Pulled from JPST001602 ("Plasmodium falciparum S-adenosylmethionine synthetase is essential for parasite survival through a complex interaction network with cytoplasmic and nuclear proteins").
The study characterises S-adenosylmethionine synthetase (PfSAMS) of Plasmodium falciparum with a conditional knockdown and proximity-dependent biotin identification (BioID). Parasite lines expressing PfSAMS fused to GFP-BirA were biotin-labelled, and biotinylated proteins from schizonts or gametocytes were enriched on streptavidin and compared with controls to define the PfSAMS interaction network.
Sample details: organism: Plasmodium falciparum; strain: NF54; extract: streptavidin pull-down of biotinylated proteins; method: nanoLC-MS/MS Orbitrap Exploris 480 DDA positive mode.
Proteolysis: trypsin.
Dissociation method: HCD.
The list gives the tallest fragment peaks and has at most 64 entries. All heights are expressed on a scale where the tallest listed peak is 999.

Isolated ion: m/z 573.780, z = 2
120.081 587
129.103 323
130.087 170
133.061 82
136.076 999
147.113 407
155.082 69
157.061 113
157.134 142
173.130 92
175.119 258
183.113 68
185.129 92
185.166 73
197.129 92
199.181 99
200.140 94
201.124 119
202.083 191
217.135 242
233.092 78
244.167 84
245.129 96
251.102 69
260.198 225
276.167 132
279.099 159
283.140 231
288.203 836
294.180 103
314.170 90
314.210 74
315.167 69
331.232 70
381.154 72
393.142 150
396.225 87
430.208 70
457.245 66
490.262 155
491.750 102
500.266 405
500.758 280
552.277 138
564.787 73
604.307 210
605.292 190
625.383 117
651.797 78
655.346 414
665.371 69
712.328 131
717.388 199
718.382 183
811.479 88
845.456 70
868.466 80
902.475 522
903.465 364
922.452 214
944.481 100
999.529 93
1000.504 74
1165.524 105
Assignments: [(147.11, "y1 +K"), (294.18, "y2 +F"), (457.25, "y3 +Y"), (655.35, "y5 +PT"), (868.47, "y7 +NV"), (279.10, "b2 +YD"), (393.14, "b3 +N"), (129.10, "y1-H2O"), (130.09, "y1-NH3"), (251.10, "a2"), (120.08, "Imm-F"), (136.08, "Imm-Y")]
Putative IDs:
1. YDNVPTYFK (prob. 0.99)
Calculated monoisotopic mass: 1145.5393 Da | Explained intensity: 31% | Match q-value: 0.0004 | Neutral mass: 1145.545 Da | Order not shown by the fragments: Y1-D2, P5-T6
Another precursor seems to contribute: FPGQLNSDLR (2+), giving y1 175.12, b2 245.13, y2 288.20, b4 430.21, y4 490.26, y5 604.31, y6 717.39, y8 902.48, y9 999.53